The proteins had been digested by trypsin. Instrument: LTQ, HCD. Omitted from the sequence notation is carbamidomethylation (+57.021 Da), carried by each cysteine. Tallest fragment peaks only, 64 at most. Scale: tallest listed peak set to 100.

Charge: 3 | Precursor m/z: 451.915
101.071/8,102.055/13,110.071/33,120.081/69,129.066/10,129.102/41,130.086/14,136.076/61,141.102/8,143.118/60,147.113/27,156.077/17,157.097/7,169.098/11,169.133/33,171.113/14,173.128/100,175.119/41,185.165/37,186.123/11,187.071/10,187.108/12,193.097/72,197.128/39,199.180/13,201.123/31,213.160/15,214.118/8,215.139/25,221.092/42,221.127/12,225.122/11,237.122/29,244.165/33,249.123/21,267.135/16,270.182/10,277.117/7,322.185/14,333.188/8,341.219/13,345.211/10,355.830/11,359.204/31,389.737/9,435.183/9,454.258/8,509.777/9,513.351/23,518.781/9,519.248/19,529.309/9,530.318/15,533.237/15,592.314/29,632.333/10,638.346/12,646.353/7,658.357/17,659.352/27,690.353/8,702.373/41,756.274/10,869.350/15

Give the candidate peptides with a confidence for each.
GLFEEHQPLKR
Confidence in the match: confident, 99%
Runners-up: nothing close

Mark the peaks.
175.12 y_1; 513.35 y_4; 389.74 y_6^2; 454.26 y_7^2; 518.78 y_8^2; 592.31 y_9^2; 171.11 b_2; 509.78 y_8-H2O^2; 143.12 a_2; 519.25 int. LFEE; 101.07 Q immonium; 102.06 E immonium; 110.07 H immonium; 120.08 F immonium